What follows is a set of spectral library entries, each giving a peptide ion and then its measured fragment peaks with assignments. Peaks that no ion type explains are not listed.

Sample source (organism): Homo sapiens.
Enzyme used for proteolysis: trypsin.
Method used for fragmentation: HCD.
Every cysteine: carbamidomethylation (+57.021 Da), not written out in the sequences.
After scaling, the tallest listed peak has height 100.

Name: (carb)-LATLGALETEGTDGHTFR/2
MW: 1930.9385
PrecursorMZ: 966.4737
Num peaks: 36
129.102 18 a1
157.097 41 b1
175.119 13 y1
185.128 7 internal AL
187.144 8 internal TL-CO
215.139 8 internal TL
228.134 63 b2
242.149 10 internal LGA
254.149 12 internal TLG-H2O
268.165 20 internal ATL-H2O
272.159 16 internal TLG
286.175 7 internal ATL
301.187 16 a3
311.171 99 b3-H2O
329.181 73 b3
343.197 20 internal ATLG
423.234 10 y3
424.254 45 b4-H2O
442.265 21 b4
481.274 9 b5-H2O
499.286 74 b5
560.293 7 y4
570.323 20 b6
617.315 100 y5
732.342 9 y6
833.389 10 y7
890.412 57 y8
1019.452 23 y9
1120.499 66 y10
1231.529 19 y11-H2O
1249.540 80 y11
1362.624 52 y12
1433.666 22 y13
1472.669 9 y14-H2O
1490.683 78 y14
1603.771 10 y15
Posterior probability: 99%

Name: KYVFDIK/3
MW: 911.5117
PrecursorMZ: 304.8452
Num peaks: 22
120.081 100 immonium F
129.103 43 y1-H2O
130.087 19 y1-NH3
136.076 4 immonium Y
147.113 35 y1
235.109 2 internal FD-CO
242.187 4 y2-H2O
247.145 6 internal VF
260.198 35 y2
261.652 2 y4(2+)
263.104 6 internal FD
274.156 5 b2-H2O
275.138 5 b2-NH3
292.167 8 b2
357.214 3 y3-H2O
363.240 7 a3
373.225 21 b3-H2O
375.225 23 y3
391.235 30 b3
504.286 2 y4-H2O
522.293 10 y4
538.309 3 b4
Posterior probability: 99%